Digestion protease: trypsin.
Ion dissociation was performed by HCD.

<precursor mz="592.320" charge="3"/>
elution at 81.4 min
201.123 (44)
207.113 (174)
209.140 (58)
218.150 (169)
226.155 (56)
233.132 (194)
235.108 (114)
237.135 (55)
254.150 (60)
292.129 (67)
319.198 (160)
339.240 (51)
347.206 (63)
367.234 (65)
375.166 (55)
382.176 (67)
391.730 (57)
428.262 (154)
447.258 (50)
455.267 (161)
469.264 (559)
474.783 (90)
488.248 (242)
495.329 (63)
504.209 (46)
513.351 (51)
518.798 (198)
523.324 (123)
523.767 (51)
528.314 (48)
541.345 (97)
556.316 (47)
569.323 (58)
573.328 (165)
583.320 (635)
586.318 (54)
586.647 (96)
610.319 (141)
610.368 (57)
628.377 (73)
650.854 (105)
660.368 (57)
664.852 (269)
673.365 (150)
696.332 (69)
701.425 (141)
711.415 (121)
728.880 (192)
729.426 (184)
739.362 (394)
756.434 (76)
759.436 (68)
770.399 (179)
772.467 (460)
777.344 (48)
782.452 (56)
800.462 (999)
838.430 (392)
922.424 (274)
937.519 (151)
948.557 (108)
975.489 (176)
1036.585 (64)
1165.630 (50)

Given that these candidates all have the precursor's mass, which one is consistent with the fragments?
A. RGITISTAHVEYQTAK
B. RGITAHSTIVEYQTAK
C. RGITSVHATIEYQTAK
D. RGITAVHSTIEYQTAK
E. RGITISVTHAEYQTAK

Option A. b and y ion matches: 22 for A, 15 for B, 12 for C, 12 for D and 14 for E.

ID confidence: almost certain, 99%
Fragment assignments:
- y2-NH3, 201.123
- int HV-CO, 209.140
- y2, 218.150
- int HV, 237.135
- int YQ, 292.129
- y3, 319.198
- b8-H2O²⁺, 391.730
- b4, 428.262
- y4, 447.258
- b9²⁺, 469.264
- y8²⁺, 488.248
- a5, 513.351
- b10²⁺, 518.798
- y9²⁺, 523.767
- b5, 541.345
- b11²⁺, 583.320
- precursor-H2O³⁺, 586.318
- precursor-NH3³⁺, 586.647
- y5, 610.319
- b6-H2O, 610.368
- b6, 628.377
- b12²⁺, 664.852
- b7-H2O, 711.415
- b13²⁺, 728.880
- b7, 729.426
- y6, 739.362
- b14-H2O²⁺, 770.399
- a8, 772.467
- b8-H2O, 782.452
- b8, 800.462
- y7, 838.430
- b9, 937.519
- y8, 975.489
- b10, 1036.585
- b11, 1165.630